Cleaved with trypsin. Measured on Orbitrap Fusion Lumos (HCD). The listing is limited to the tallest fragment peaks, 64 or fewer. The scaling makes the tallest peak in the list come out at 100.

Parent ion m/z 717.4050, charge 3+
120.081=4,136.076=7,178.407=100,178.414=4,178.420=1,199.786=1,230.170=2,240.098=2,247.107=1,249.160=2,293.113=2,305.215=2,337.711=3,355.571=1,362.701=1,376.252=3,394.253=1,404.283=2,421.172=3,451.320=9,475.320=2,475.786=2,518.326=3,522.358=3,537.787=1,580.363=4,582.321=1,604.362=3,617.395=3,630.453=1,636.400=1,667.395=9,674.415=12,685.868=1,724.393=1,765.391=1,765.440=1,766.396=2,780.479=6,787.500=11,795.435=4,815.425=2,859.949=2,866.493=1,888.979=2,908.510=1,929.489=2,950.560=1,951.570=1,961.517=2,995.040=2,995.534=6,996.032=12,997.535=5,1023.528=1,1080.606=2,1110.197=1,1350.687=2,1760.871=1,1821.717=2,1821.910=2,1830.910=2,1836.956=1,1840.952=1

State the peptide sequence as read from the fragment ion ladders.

The precursor's neutral mass is 2149.193 Da, given m/z 717.4050 and charge 3+.

From the C-terminus, the y series, with water plus one proton (19.018) as its origin:
y1 451.320: +432.302 = K(+304.21)
y2 580.363: +129.043 = E
y3 667.395: +87.032 = S
y4 780.479: +113.084 = L/I
From the final y ion to the full peptide (MH+): 1369.72 = an open gap

Start at 1.007 (a proton) and follow the b series from the N-terminus:
b1 376.252: +375.245 = A with the terminal +304.21
b3 518.326: +142.074 = a gap consistent with A + A
b4 617.395: +99.069 = V
b5 674.415: +57.020 = G
b6 787.500: +113.085 = L/I
b7 950.560: +163.060 = Y

Joining the ladders at b 950.560 and y 780.479: 420.17 = an open gap

These steps get as far as [TMTpro]-A<gap 142.074>VGLY<gap 420.17>LSEK[TMTpro], leaving the gaps open. Each L may be isoleucine.

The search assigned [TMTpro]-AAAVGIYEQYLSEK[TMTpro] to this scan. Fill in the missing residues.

The gap of 142.074 is AA, calculated 142.074.
The gap of 420.17 is EQY, calculated 420.164.
Calculated mass 2149.192 Da; observed 2149.193 Da.

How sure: 99%
Peaks accounted for: Y immonium at 136.076, intact tag at 305.215, b1 at 376.252, int YEQ at 421.172, y1 at 451.320, b3 at 518.326, y2 at 580.363, b4 at 617.395, y3 at 667.395, b5 at 674.415, y4 at 780.479, b6 at 787.500, b7 at 950.560, b7 isotope at 951.570